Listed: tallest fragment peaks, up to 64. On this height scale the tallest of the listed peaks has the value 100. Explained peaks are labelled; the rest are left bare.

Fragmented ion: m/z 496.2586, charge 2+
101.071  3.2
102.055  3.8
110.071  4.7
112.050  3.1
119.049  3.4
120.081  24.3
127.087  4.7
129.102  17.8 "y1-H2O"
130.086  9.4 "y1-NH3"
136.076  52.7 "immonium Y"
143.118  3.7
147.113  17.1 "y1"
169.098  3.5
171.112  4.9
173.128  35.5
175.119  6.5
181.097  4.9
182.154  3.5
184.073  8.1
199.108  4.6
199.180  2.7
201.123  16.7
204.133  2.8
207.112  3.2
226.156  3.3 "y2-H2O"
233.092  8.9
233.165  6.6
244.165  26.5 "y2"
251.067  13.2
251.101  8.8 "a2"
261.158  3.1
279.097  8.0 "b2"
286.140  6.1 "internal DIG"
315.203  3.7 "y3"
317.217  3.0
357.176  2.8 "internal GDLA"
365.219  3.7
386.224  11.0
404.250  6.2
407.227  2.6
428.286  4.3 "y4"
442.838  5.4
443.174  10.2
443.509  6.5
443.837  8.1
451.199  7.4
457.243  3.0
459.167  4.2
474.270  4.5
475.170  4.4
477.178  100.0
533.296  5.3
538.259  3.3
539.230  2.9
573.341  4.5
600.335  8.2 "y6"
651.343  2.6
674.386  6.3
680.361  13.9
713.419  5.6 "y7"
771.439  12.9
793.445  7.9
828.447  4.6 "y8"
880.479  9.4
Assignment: YDIGDLAPK
Estimated confidence: almost certain
PTMs: none; Chemical formula: C45H70N10O15; Precursor mass error: +0.4 ppm; Cleavages seen: 7 of 8; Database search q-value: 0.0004; Source protein: Alpha-amylase (D9Q98_005879, A0A9D4TXN9); Measured neutral mass: 990.503 Da; Order not shown by the fragments: G4-D5

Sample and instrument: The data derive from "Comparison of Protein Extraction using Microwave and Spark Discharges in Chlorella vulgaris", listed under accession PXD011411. Sampled organism(s): Chlorella vulgaris. Sample conditions: material: whole cells; treatment: spark discharge; extract: pellet; time: directly processed. Proteolysis was carried out with trypsin. Mass spectrometer: Q Exactive. Fragmentation method: HCD.